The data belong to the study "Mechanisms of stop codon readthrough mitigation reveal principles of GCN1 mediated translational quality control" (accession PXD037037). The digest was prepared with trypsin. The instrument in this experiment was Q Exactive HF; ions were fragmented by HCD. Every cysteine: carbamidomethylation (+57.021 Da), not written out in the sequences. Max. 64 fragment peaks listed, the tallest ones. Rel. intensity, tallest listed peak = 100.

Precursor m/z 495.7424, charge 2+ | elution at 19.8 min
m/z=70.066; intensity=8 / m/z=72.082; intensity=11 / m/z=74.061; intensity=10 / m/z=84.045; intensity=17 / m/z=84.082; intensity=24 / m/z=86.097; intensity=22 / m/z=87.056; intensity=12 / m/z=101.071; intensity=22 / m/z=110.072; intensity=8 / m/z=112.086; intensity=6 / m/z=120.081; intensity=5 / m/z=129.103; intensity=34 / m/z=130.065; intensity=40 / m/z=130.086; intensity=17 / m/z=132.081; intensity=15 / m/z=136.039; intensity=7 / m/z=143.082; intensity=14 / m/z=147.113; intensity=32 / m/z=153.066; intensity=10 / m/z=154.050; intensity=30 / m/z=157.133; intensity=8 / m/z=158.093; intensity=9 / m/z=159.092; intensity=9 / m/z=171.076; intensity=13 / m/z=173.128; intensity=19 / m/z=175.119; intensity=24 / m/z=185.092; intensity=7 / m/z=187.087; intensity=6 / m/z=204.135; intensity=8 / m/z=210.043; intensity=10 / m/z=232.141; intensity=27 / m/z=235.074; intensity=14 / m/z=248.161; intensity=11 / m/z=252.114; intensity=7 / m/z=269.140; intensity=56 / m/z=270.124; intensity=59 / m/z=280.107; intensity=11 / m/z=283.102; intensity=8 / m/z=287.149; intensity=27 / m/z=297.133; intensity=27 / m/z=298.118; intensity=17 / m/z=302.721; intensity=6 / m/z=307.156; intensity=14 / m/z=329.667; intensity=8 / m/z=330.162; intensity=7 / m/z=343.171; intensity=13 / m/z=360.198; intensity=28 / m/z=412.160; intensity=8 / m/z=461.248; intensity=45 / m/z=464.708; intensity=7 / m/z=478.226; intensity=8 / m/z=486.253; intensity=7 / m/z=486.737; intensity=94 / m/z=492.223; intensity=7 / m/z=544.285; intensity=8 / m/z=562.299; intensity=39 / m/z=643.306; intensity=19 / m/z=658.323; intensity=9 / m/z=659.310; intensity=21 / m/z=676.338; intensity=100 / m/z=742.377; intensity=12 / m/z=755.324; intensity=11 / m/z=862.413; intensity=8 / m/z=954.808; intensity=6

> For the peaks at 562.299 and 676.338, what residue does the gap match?
They sit 114.039 apart, and that matches asparagine (N) (residue mass 114.043).

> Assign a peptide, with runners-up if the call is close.
QWNTTQGR (99%)

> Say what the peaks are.
ion	m/z
Imm-T	74.061
Imm-Q-NH3	84.045
Imm-N	87.056
a1	101.071
Imm-R-NH3	112.086
y1-NH3	158.093
Imm-W	159.092
y1	175.119
y2	232.141
a2	287.149
b2-H2O	297.133
b2-NH3	298.118
y6-H2O++	329.667
y6-NH3++	330.162
y3-NH3	343.171
y3	360.198
b3-NH3	412.160
y4	461.248
parent-H2O++	486.737
y5-H2O	544.285
y5	562.299
y6-H2O	658.323
y6-NH3	659.310
y6	676.338
y7	862.413

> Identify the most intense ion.
Ion y6 is the peak at m/z 676.338: the last 6 residues (NTTQGR), charge 1+.

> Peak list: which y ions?
y1, y2, y3, y4, y5, y6 and y7.

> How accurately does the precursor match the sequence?
Calculated m/z 495.7412 implies an error of +2.4 ppm.

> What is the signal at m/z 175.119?
The peak at m/z 175.119 is assigned to y1, which represents the last residue (R), charge 1+.